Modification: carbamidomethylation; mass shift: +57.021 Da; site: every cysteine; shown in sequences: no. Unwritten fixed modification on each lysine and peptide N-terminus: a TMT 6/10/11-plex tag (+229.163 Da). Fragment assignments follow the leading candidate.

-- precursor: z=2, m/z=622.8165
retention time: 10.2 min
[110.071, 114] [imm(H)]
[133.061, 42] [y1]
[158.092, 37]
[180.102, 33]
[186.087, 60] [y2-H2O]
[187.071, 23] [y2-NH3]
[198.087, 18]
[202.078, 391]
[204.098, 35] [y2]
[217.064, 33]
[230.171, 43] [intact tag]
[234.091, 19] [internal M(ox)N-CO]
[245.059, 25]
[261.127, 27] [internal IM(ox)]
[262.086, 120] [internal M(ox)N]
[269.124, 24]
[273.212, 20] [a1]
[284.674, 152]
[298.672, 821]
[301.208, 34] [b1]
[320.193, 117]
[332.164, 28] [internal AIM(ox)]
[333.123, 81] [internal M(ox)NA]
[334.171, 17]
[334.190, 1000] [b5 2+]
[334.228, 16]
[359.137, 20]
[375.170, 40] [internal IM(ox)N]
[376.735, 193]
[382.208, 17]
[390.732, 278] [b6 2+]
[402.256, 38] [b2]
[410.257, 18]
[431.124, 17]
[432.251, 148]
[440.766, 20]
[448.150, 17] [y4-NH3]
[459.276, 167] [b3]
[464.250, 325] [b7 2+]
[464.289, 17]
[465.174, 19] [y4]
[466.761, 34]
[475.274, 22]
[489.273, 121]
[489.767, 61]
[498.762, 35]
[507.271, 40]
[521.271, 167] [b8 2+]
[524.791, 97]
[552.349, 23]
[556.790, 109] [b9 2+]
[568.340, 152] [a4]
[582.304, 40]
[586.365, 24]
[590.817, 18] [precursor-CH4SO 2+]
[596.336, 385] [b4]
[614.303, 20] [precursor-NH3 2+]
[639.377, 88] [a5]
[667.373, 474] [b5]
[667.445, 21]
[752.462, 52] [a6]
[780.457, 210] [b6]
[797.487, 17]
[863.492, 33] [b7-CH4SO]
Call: ATGHAIM(ox)NAN [firm, 99%]
Modified residues: oxidation on M7
Molecular formula: C48[13C]4H86N15[15N]O17S
Theoretical neutral mass: 1243.6182 Da
Precursor mass error: +0.2 ppm
Cleavages seen: 9 of 9
Order not fixed by the main ion series: none

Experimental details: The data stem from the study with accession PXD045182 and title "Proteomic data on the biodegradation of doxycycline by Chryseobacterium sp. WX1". The material is from Chryseobacterium sp. P567. Cells lysed in 8 M urea/1% SDS with sonication, BCA quantified, reduced, alkylated, digested; peptides TMT-labelled, pooled, fractionated by high-pH C18 UPLC; fractions analysed on Orbitrap Exploris 480. Sample conditions: strain: WX1; material: cells; time: 24 h; medium: doxycycline degradation medium. For digestion, trypsin was used. Fragmentation was carried out by HCD, with Orbitrap Exploris 480 as the instrument.